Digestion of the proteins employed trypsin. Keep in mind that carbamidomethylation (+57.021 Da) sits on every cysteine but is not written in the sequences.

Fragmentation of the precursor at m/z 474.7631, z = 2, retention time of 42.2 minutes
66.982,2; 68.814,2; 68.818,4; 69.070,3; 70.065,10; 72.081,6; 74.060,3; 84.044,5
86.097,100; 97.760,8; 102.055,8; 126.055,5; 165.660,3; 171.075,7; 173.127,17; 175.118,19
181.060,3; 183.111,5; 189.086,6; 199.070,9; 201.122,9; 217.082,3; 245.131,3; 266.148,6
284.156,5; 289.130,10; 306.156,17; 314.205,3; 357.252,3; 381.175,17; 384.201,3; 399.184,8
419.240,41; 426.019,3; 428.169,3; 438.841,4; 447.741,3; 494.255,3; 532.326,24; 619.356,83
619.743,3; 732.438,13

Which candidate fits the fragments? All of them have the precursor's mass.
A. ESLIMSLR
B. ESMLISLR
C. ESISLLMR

Answer: C, ESISLLMR.

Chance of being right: 0.99
Matched peaks:
ion	m/z
y1	175.118
y2	306.156
y3	419.240
y4	532.326
y5	619.356
y6	732.438
b2	217.082
y2-NH3	289.130
b2-H2O	199.070
b4-H2O	399.184
a1	102.055
a2	189.086
int SI-CO	173.127
int SI-H2O	183.111
int SI	201.122
int LM	245.131
int ISL	314.205
E-H2O immonium	84.044
L/I immonium	86.097